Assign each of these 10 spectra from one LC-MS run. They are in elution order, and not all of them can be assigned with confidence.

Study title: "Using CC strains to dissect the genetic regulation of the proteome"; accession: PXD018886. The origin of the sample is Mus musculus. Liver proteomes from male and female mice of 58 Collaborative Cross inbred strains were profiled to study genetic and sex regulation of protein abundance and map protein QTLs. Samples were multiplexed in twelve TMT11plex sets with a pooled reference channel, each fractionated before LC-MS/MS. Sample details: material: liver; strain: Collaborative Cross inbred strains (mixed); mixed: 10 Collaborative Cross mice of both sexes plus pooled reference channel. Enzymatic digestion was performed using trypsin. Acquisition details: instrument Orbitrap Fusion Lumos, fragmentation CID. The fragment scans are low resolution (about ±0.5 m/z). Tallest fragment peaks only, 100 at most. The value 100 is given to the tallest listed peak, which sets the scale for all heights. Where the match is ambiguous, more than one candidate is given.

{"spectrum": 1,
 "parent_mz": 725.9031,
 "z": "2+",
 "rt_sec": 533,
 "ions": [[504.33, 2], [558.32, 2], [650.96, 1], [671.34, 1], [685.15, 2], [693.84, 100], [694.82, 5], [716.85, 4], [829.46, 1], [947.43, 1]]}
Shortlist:
1. [TMT6plex]-GAAELM[Oxidation]Q[Deamidated]QK[TMT6plex]	likely
Identified fragments:
y2: 504.33
b4: 558.32
b5: 671.34
b7: 947.43
precursor-18^2: 716.85

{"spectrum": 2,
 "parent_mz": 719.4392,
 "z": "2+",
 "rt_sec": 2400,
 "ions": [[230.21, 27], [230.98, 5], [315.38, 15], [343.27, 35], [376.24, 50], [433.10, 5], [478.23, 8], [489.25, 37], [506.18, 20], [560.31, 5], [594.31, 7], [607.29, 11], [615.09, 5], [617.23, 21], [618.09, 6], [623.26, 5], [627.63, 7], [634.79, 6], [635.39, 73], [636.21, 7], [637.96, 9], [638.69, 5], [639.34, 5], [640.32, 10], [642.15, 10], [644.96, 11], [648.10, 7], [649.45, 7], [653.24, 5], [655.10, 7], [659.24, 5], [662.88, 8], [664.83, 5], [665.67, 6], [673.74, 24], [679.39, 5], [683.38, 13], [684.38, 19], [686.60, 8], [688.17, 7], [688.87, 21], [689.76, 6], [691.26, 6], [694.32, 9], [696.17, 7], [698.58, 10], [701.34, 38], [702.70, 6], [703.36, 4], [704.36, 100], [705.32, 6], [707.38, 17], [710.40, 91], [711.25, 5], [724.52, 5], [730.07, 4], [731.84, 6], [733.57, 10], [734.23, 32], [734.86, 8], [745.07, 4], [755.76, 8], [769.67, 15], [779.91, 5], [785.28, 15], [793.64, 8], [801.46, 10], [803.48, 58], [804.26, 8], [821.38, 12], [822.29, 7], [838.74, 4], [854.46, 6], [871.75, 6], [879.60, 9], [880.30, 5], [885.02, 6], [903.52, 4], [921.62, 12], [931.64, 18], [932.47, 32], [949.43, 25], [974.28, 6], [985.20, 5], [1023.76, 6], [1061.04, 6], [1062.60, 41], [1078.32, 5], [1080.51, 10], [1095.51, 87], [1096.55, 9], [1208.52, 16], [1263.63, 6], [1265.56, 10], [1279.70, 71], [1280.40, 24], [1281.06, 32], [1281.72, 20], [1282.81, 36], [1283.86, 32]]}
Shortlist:
1. [TMT6plex]-LYEVSQLK[TMT6plex]	confident
PTMs: a TMT 6/10/11-plex tag on the N-terminus and a TMT 6/10/11-plex tag on K8; Formula: C61[13C]8H114N12[15N]2O18; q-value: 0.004; Protein match: Cytosolic non-specific dipeptidase (Cndp2, Q9D1A2); Position in protein: 467-474
Identified fragments:
y1: 376.24
y2: 489.25
y4: 704.36
y5: 803.48
y6: 932.47
y7: 1095.51
b1: 343.27
b2: 506.18
b3: 635.39
b4: 734.23
b5: 821.38
b6: 949.43
b7: 1062.60
a2: 478.23
a3: 607.29
y3 or b3-18: 617.23
precursor-18^2: 710.40
b3 M+1: 636.21
y4 M+1: 705.32
b5 M+1: 822.29
y7 M+1: 1096.55

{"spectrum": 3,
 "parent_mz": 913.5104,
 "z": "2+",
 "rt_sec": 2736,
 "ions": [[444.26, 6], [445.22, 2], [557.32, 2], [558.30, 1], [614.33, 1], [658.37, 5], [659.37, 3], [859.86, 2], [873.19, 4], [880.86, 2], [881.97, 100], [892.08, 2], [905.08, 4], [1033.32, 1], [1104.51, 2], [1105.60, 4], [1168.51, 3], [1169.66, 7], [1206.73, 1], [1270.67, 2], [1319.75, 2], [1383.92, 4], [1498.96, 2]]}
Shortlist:
1. [TMT6plex]-VDLTPNYGLTM[Oxidation]K[TMT6plex]	possible
2. [TMT6plex]-VDLTP[Oxidation]NYGLTMK[TMT6plex]	unlikely
The peaks do not settle the modification site.
Identified fragments for the leading candidate:
y8: 1168.51
b2: 444.26
b3: 557.32
b4: 658.37
b3 M+1: 558.30

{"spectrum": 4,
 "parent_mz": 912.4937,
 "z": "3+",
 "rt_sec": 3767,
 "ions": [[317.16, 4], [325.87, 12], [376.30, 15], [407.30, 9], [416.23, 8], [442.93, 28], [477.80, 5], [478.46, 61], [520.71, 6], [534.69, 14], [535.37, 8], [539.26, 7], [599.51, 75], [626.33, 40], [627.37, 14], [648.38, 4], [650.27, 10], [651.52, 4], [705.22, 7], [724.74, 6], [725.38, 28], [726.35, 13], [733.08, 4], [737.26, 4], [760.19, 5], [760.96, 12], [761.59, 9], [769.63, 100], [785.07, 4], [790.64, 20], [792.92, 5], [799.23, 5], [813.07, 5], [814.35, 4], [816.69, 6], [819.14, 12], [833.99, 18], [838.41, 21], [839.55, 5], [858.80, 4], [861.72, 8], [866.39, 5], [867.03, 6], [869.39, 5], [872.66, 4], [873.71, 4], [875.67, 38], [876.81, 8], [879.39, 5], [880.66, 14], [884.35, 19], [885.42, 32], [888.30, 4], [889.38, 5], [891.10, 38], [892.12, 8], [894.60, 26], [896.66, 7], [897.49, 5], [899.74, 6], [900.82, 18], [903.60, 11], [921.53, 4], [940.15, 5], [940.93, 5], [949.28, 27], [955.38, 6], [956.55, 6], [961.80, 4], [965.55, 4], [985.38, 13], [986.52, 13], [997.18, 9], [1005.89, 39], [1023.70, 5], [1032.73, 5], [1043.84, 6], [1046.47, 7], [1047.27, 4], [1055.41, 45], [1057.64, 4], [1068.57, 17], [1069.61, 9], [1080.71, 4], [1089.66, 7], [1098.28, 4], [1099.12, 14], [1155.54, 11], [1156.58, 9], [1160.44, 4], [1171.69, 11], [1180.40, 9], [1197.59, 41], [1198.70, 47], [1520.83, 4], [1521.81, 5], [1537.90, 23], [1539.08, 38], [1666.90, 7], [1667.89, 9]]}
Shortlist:
1. [TMT6plex]-SVPHYAAIEPNGNGLM[Oxidation]IVSYK[TMT6plex] with an M+1 precursor	likely
2. [TMT6plex]-SVPHYAAIEPNGN[Deamidated]GLM[Oxidation]IVSYK[TMT6plex]	unlikely
3. [TMT6plex]-SVPHYAAIEPN[Deamidated]GNGLM[Oxidation]IVSYK[TMT6plex]	unlikely
The extra dalton could be deamidation or an isotope peak.
Protein match: NudC domain-containing protein 1 (Nudcd1, Q6PIP5); Position in protein: 228-248
Identified fragments for the leading candidate:
y1: 376.30
y2: 539.26
y3: 626.33
y4: 725.38
y5: 838.41
y6: 985.38
y8: 1155.54
y12: 1537.90
y12^2: 769.63
y13: 1666.90
y13^2: 833.99
b1: 317.16
b2: 416.23
b4: 650.27
b4^2: 325.87
b5^2: 407.30
b6: 884.35
b6^2: 442.93
b7: 955.38
b7^2: 478.46
b8: 1068.57
b8^2: 534.69
b9: 1197.59
b9^2: 599.51
b13^2: 790.64
b14^2: 819.14
b15^2: 875.67
b16^2: 949.28
b17^2: 1005.89
b18^2: 1055.41
b20^2: 1180.40
y3 M+1: 627.37
y4 M+1: 726.35
y5 M+1: 839.55
b8 M+1: 1069.61
y8 M+1: 1156.58

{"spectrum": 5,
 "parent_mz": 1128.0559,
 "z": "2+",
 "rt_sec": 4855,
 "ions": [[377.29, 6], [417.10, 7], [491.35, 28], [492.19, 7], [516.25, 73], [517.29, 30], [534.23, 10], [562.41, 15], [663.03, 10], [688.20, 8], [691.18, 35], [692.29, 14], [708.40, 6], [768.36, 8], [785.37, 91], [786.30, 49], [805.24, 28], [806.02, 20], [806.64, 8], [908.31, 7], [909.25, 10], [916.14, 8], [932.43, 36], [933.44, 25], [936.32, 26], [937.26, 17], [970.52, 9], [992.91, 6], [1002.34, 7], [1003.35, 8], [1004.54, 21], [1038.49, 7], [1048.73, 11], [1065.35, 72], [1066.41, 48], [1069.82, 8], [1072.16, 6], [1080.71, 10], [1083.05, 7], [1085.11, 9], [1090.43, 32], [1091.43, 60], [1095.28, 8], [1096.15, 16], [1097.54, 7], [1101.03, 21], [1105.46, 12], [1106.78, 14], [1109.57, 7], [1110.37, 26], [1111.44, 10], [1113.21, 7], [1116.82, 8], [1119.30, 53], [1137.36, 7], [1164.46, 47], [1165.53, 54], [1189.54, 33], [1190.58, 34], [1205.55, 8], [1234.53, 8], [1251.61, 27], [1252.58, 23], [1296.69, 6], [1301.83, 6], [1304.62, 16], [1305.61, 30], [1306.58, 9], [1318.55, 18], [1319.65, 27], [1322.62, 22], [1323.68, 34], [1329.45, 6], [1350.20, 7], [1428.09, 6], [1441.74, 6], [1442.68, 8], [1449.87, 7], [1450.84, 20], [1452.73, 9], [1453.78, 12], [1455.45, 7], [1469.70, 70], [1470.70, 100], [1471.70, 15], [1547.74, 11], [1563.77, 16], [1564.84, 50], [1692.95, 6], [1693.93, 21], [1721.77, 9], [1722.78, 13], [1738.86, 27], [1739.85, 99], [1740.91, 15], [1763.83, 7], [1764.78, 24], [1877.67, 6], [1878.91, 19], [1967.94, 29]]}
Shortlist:
1. [TMT6plex]-FNAENMEVSAFPGDVEIR with an M+1 precursor	probable
2. [TMT6plex]-FNAEN[Deamidated]MEVSAFPGDVEIR	unlikely
The extra dalton could be deamidation or an isotope peak.
PTMs: a TMT 6/10/11-plex tag on the N-terminus; Formula: C96[13C]4H153N24[15N]O32S; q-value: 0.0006; Protein match: Xylulose kinase (Xylb, Q3TNA1); Position in protein: 407-424
Identified fragments for the leading candidate:
y3: 417.10
y4: 516.25
y6: 688.20
y7: 785.37
y8: 932.43
y9: 1003.35
y10: 1090.43
y11: 1189.54
y12: 1318.55
y13: 1449.87
y14: 1563.77
y15: 1692.95
y16: 1763.83
y17: 1877.67
b1: 377.29
b2: 491.35
b3: 562.41
b4: 691.18
b5: 805.24
b6: 936.32
b7: 1065.35
b8: 1164.46
b9: 1251.61
b10: 1322.62
b11: 1469.70
b14: 1738.86
y7-17: 768.36
b9-17: 1234.53
b10-18: 1304.62
b11-17: 1452.73
b14-17: 1721.77
a3: 534.23
a6: 908.31
a11: 1441.74
precursor-17^2: 1119.30
b2 M+1: 492.19
y4 M+1: 517.29
b4 M+1: 692.29
y7 M+1: 786.30
y8 M+1: 933.44
b6 M+1: 937.26
b7 M+1: 1066.41
b9 M+1: 1252.58

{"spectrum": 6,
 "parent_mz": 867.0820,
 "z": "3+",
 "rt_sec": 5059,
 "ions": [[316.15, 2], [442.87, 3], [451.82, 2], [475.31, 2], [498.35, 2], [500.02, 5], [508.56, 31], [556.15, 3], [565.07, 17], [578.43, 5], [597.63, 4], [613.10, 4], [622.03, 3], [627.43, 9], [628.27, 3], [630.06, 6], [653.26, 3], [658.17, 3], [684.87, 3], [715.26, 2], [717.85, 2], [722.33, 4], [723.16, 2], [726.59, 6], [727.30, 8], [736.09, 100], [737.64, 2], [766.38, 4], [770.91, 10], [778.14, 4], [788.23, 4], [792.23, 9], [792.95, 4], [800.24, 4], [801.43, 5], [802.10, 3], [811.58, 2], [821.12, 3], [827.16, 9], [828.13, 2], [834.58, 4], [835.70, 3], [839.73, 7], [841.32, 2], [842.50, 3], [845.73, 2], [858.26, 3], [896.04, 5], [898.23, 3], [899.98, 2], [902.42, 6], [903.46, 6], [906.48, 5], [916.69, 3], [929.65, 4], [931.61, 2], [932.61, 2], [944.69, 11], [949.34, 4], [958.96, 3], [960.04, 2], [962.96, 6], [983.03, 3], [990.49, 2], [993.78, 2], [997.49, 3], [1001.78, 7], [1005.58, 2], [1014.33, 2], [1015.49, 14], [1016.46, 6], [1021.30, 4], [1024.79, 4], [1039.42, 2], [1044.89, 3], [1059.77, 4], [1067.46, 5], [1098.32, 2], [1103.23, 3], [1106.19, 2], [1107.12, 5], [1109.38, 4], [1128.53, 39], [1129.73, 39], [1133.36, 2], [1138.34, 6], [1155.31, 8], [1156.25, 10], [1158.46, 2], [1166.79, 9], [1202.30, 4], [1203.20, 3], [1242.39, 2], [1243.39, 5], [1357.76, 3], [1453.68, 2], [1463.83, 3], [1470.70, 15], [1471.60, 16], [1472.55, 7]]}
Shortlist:
1. [TMT6plex]-LQTTDNLLPMSPEEFDEM[Oxidation]SR with an M+1 precursor	confident
PTMs: a TMT 6/10/11-plex tag on the N-terminus and oxidation on M18; Formula: C107[13C]4H177N26[15N]O40S2; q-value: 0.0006; Protein match: Signal transducer and activator of transcription 1 (Stat1, P42225); Position in protein: 717-736
Identified fragments:
y5: 653.26
y6: 800.24
y9: 1155.31
y10: 1242.39
y12: 1470.70
y12^2: 736.09
y13^2: 792.23
b6: 902.42
b7: 1015.49
b7^2: 508.56
b8^2: 565.07
b12^2: 770.91
b7-18: 997.49
b8 or y19^2: 1128.53
b7 M+1: 1016.46
y12 M+1: 1471.60

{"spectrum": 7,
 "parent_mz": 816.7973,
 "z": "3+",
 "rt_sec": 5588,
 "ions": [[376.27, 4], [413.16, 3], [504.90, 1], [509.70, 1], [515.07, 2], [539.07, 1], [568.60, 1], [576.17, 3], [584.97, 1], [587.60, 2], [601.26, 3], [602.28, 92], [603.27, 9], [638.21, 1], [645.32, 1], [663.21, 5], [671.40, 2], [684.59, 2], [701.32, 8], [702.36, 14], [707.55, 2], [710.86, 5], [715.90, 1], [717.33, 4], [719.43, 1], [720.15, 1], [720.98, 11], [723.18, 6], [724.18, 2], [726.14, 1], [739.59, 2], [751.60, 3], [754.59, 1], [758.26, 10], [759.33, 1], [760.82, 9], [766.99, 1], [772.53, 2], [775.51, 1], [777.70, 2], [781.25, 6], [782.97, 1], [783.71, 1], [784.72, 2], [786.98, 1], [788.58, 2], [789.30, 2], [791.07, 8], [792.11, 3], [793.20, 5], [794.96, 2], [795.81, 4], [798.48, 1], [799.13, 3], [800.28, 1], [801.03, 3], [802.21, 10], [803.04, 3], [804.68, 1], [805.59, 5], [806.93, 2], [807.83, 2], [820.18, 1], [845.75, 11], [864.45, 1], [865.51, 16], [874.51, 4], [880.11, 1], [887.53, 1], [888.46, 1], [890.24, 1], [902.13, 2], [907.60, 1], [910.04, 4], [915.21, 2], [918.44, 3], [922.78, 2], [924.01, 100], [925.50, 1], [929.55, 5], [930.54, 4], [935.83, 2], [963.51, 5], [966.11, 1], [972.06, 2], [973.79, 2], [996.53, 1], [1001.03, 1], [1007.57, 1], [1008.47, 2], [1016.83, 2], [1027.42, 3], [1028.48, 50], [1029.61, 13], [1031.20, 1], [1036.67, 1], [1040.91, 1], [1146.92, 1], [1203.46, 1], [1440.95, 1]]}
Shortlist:
1. [TMT6plex]-PQYVVLVPSEVYSGVPEK[TMT6plex]	confident
PTMs: a TMT 6/10/11-plex tag on the N-terminus and a TMT 6/10/11-plex tag on K18; Formula: C109[13C]8H184N22[15N]2O32; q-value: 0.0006
Identified fragments:
y1: 376.27
y3: 602.28
y4: 701.32
y5: 758.26
y7: 1008.47
y11^2: 710.86
y12^2: 760.82
b4: 717.33
b6: 929.55
b7: 1028.48
b11^2: 720.98
b12^2: 802.21
b13^2: 845.75
b14^2: 874.51
b15^2: 924.01
b3-17: 601.26
b14-18^2: 865.51
b16-18^2: 963.51
y11-17^2 or y11-18^2: 702.36
y3 M+1: 603.27
y5 M+1: 759.33
b7 M+1: 1029.61

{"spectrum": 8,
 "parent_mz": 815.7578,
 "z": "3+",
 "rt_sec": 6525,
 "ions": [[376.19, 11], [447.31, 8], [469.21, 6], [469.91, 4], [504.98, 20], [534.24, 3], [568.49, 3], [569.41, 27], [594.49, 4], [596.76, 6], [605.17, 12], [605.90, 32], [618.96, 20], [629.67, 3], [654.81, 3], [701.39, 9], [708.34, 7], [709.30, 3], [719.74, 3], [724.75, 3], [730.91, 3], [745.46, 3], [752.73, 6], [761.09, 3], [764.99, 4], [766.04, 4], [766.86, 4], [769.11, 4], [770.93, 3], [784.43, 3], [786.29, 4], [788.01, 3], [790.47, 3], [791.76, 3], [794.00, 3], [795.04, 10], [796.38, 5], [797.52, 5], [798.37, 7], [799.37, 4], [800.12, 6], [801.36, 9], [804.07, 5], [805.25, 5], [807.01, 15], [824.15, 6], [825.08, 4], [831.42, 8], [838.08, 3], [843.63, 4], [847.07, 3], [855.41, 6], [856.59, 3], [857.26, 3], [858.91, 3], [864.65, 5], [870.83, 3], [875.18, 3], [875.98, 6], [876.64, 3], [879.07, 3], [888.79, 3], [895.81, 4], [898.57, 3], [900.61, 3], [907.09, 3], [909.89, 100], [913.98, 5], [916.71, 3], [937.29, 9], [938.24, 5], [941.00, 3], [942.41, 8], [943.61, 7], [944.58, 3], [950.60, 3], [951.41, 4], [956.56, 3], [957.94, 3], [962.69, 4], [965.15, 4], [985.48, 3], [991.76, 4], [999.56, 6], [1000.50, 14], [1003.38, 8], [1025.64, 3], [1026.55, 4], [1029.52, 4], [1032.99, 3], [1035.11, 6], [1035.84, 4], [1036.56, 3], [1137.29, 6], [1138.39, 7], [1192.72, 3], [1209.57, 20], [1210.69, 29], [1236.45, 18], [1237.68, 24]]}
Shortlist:
1. [TMT6plex]-SMM[Oxidation]N[Deamidated]GGLAEVPGLSFNFAK[TMT6plex]	possible
2. [TMT6plex]-SM[Oxidation]MN[Deamidated]GGLAEVPGLSFNFAK[TMT6plex]	possible
The peaks do not settle the modification site.
Protein match: Peroxisomal multifunctional enzyme type 2 (Hsd17b4, P51660); Position in protein: 384-402
Identified fragments for the leading candidate:
y1: 376.19
y2: 447.31
y4: 708.34
y5: 855.41
y6: 942.41
y9: 1209.57
y9^2: 605.17
y10^2: 654.81
b6: 824.15
b7: 937.29
b9^2: 569.41
b10: 1236.45
b10^2: 618.96
y4 M+1: 709.30
b6 M+1: 825.08
y5 M+1: 856.59
b7 M+1: 938.24

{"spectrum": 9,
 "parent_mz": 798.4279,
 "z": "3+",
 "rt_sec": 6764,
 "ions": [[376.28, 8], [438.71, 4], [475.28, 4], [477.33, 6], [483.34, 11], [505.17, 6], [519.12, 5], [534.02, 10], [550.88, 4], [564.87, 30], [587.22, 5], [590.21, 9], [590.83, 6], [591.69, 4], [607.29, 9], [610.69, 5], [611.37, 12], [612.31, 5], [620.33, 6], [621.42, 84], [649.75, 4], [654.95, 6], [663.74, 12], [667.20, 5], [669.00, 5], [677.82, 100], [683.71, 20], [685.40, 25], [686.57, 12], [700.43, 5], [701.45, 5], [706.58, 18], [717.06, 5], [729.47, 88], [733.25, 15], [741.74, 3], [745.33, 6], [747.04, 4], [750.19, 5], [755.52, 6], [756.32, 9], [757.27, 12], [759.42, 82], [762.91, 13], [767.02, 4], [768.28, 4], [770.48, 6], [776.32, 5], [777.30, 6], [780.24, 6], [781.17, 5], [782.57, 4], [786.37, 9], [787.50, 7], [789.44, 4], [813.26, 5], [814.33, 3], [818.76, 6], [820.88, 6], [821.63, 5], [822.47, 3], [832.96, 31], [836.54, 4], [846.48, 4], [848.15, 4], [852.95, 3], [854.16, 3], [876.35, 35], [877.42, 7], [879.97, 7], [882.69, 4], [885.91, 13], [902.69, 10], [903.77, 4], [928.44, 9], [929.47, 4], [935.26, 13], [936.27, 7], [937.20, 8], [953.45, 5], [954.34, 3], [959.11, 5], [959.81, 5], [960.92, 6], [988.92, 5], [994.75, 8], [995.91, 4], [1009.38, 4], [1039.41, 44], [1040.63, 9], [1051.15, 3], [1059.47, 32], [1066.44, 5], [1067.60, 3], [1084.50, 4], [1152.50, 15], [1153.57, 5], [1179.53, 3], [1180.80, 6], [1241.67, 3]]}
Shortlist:
1. [TMT6plex]-IHVN[Deamidated]GVDYLIYFPITQDR	probable
PTMs: a TMT 6/10/11-plex tag on the N-terminus and deamidation on N4; Formula: C109[13C]4H170N25[15N]O31; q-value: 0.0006; Protein match: Small ribosomal subunit protein uS9m (Mrps9, Q9D7N3); Position in protein: 287-304
Identified fragments:
y4: 519.12
y6: 729.47
y7: 876.35
y8: 1039.41
y9: 1152.50
b5^2: 376.28
b7^2: 483.34
b8^2: 564.87
b9: 1241.67
b9^2: 621.42
b10^2: 677.82
b11^2: 759.42
b12^2: 832.96
b5-18: 733.25
y7 M+1: 877.42
y9 M+1: 1153.57

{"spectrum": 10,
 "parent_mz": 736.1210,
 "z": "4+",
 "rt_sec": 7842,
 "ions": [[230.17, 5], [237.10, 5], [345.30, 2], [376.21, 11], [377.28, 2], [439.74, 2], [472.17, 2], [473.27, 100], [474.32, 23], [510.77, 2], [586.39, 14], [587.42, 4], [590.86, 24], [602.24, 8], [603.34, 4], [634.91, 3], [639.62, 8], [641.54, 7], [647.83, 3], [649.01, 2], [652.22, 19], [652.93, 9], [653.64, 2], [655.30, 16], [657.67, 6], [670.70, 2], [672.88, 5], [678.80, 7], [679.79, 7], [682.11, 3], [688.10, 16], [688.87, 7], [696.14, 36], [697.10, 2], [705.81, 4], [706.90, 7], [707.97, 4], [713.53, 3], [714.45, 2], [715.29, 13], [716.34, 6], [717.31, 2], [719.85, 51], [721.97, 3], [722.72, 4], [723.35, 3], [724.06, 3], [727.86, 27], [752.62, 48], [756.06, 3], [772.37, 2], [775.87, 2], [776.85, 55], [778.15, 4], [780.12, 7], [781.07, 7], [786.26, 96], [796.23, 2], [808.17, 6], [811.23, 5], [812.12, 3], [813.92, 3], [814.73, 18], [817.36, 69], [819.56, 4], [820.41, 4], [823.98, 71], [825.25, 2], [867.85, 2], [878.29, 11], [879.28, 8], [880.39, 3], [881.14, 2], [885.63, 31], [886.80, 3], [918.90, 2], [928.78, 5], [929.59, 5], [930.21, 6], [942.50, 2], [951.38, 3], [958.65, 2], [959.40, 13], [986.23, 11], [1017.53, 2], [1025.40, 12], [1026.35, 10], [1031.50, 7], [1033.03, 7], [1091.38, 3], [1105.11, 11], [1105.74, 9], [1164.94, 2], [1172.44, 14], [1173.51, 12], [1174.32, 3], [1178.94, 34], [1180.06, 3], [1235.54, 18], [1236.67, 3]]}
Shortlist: no peptide assigned